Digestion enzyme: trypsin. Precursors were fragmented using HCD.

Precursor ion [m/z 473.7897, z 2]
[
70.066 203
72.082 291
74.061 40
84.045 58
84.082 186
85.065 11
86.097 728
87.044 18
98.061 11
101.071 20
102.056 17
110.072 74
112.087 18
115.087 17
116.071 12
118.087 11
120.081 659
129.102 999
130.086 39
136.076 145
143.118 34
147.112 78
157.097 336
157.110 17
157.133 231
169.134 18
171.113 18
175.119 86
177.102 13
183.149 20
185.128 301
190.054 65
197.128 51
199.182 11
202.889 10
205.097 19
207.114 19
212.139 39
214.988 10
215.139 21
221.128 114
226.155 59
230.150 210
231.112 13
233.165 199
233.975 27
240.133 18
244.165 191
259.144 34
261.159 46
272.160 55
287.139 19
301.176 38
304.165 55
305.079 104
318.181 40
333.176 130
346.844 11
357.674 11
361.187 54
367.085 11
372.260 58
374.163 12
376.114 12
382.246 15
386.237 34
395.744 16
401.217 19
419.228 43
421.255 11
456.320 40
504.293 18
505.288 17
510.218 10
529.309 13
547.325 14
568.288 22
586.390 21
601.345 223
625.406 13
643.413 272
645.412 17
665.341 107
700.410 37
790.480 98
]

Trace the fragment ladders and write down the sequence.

The precursor ion (m/z 473.7897, charge 2+) has a neutral mass of 945.565 Da.

With water plus a proton (19.018) as the starting point, the y ladder from the C-terminus reads:
y1 147.112: +128.094 = K
y2 244.165: +97.053 = P
y3 372.260: +128.095 = K
y5 586.390: +214.130 = possibly L/I + T (order not shown)
y6 643.413: +57.023 = G
y7 790.480: +147.067 = F
End of the y ladder to MH+: 156.09 = possibly R, or G + V (order not shown)

b ladder, read from the N-terminal end, beginning with a proton (1.007):
b(n) 157.097: +156.090 = possibly R, or G + V (order not shown)
b(n) 304.165: +147.068 = F
b(n) 361.187: +57.022 = G

That gives [156.090]FG[214.130]KPK; these steps do not settle the rest.

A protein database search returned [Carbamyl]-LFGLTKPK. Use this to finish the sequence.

- [Carbamyl]-L: calculated 156.090, observed 156.090
- LT: calculated 214.132, observed 214.130
Its calculated mass is 945.565 Da, and the precursor gives 945.565.

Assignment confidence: 99%
Assignments: Imm-P 70.066, Imm-T 74.061, Imm-K-NH3 84.082, Imm-L/I 86.097, Imm-F 120.081, a(1) 129.102, y(1)-NH3 130.086, int GL-CO 143.118, y(1) 147.112, b(1) 157.097, int GL 171.113, int FG-CO 177.102, int LT-H2O 197.128, int FG 205.097, int TK-H2O 212.139, int LT 215.139, y(2)-H2O 226.155, int TK 230.150, y(2) 244.165, int GLT 272.160, b(2) 304.165, int FGL 318.181, b(3) 361.187, y(3) 372.260, y(7)^2 395.744, int FGLT 419.228, y(5) 586.390, y(6)-H2O 625.406, y(6) 643.413, y(7) 790.480